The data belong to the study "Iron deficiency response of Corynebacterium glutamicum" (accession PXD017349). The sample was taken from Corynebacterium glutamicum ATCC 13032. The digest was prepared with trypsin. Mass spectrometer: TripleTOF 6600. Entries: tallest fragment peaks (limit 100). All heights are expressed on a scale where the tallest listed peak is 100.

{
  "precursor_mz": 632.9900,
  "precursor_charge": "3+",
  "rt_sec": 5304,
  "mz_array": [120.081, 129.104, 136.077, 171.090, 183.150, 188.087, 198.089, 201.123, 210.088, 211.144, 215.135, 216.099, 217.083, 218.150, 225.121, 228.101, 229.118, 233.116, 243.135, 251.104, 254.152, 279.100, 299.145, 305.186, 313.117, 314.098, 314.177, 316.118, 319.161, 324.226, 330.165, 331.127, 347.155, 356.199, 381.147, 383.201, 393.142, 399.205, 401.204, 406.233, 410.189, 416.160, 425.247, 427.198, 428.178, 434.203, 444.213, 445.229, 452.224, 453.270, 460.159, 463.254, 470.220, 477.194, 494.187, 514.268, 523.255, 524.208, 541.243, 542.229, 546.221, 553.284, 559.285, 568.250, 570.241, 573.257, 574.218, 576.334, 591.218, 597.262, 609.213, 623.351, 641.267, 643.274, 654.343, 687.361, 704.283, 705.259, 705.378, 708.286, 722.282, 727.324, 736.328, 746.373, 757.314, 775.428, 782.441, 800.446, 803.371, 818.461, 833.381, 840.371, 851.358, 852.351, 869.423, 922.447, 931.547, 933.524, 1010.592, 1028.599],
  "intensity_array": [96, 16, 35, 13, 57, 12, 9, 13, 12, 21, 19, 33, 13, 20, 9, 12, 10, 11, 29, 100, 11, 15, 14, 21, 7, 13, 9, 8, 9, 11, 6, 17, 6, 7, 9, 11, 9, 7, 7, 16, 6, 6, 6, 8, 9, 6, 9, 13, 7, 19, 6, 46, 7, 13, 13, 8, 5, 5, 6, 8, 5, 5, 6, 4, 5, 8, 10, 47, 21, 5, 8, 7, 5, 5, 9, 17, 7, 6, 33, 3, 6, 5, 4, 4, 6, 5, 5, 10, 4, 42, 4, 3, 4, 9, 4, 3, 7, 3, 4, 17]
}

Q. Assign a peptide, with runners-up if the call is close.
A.
#1 DYNTDLFPILELGTSAK, firm, 99%

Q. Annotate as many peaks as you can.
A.
218.150	y2
305.186	y3
406.233	y4
463.254	y5
576.334	y6
705.378	y7
818.461	y8
931.547	y9
1028.599	y10
279.100	b2
393.142	b3
494.187	b4
609.213	b5
201.123	y2-NH3
687.361	y7-H2O
800.446	y8-H2O
1010.592	y10-H2O
704.283	b6-H2O
705.259	b6-NH3
851.358	b7-H2O
852.351	b7-NH3
251.104	a2
183.150	int(PI-CO)
198.089	int(NT-H2O)
211.144	int(PI)
216.099	int(NT)
217.083	int(TD)
229.118	int(DL)
243.135	int(LE)
313.117	int(NTD-H2O)
324.226	int(PIL)
330.165	int(TDL)
331.127	int(NTD)
401.204	int(ELGT)
444.213	int(NTDL)
453.270	int(PILE)
120.081	imm. F
136.077	imm. Y